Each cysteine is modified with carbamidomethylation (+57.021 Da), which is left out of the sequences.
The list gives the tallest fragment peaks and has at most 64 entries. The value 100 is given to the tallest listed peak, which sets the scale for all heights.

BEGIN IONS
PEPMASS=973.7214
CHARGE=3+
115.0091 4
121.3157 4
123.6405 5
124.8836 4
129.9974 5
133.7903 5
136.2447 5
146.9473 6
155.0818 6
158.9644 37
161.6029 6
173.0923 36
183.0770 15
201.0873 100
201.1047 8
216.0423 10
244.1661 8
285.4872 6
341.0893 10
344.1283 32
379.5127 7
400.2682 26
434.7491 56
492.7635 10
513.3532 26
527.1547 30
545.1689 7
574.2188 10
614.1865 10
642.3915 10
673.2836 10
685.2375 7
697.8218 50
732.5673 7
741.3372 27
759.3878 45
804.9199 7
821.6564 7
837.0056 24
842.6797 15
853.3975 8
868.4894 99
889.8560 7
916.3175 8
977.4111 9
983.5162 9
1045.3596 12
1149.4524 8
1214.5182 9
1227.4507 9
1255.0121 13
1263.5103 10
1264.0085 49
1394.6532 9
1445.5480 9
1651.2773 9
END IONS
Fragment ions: no assignments
Likeliest peptide: unassigned
Precursor neutral mass: 2918.142 Da

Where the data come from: Experimental condition: run type: standard; material: synthetic phosphopeptide library; library pool: 4. The sample consists of synthetic peptides.